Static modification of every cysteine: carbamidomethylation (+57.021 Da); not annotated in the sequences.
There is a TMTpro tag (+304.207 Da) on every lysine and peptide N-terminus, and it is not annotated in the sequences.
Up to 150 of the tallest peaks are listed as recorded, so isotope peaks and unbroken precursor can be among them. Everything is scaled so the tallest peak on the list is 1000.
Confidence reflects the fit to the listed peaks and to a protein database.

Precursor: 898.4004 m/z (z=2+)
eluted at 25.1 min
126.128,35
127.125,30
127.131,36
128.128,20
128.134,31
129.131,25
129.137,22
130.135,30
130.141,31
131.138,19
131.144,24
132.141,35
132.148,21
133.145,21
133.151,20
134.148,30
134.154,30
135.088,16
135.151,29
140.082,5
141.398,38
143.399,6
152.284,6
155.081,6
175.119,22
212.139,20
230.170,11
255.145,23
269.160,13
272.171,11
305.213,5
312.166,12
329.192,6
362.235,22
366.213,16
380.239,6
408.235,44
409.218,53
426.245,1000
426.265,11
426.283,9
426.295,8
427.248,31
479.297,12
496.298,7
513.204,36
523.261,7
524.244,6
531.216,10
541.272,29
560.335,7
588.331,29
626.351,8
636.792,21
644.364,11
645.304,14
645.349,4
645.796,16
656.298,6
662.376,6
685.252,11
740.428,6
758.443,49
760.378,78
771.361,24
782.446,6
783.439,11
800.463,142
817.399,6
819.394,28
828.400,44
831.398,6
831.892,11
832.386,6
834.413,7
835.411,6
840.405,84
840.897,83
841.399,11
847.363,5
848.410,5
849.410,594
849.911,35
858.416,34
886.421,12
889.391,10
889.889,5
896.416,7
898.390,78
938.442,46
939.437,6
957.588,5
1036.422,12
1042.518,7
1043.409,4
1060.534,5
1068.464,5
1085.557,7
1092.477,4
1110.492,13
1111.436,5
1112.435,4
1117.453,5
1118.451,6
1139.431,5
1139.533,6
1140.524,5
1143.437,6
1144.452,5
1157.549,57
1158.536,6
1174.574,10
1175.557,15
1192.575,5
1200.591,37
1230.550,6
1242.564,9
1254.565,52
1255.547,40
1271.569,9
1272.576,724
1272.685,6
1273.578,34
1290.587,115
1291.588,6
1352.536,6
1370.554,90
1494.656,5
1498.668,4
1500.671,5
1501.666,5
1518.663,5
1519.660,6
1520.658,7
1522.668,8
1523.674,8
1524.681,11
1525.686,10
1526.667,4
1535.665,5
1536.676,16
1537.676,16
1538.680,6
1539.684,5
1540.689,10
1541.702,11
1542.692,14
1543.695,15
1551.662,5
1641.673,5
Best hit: GPEGDGS(+79.97)RDDPGPR
Chance of being right: 0.99
Mods: phosphorylation on S7
Error: +0.2 ppm
Cleavages seen: 11 of 13
Taxon: Homo sapiens
Measured neutral mass: 1794.786 Da
Peaks accounted for:
| m/z | ion |
|---|---|
| 126.128 | reporter ion |
| 127.125 | reporter ion |
| 127.131 | reporter ion |
| 128.128 | reporter ion |
| 128.134 | reporter ion |
| 129.131 | reporter ion |
| 129.137 | reporter ion |
| 130.135 | reporter ion |
| 130.141 | reporter ion |
| 131.138 | reporter ion |
| 131.144 | reporter ion |
| 132.141 | reporter ion |
| 132.148 | reporter ion |
| 133.145 | reporter ion |
| 133.151 | reporter ion |
| 134.148 | reporter ion |
| 134.154 | reporter ion |
| 135.151 | reporter ion |
| 155.081 | internal PG |
| 175.119 | y1 |
| 255.145 | y2-NH3 |
| 272.171 | y2 |
| 305.213 | tag ion |
| 312.166 | y3-NH3 |
| 329.192 | y3 |
| 362.235 | b1 |
| 408.235 | y4-H2O |
| 409.218 | y4-NH3 |
| 426.245 | y4 |
| 523.261 | y5-H2O |
| 524.244 | y5-NH3 |
| 541.272 | y5 |
| 560.335 | a3 |
| 588.331 | b3 |
| 636.792 | b10-H3PO4^2 |
| 645.349 | b4 |
| 656.298 | y6 |
| 760.378 | b5 |
| 817.399 | b6 |
| 849.410 | precursor-H3PO4^2 |
| 849.911 | precursor-H3PO4^2+i |
| 886.421 | b7-H3PO4 |
| 889.391 | precursor-H2O^2 |
| 889.889 | precursor-H2O^2+i |
| 938.442 | y9-H3PO4 |
| 1036.422 | y9 |
| 1042.518 | b8-H3PO4 |
| 1110.492 | y11-H3PO4 |
| 1157.549 | b9-H3PO4 |
| 1272.576 | b10-H3PO4 |
| 1273.578 | b10-H3PO4+i |
| 1352.536 | b10-H2O |
| 1370.554 | b10 |

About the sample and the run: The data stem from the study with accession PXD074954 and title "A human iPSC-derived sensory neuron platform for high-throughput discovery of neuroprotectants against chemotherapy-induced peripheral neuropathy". The sample originates from Homo sapiens. Sample conditions: run type: fraction series; extract: Fe-NTA phosphopeptide enrichment; fraction: 17. The protein sample was treated with trypsin for digestion. The instrument was Orbitrap Ascend, and the fragmentation method was HCD.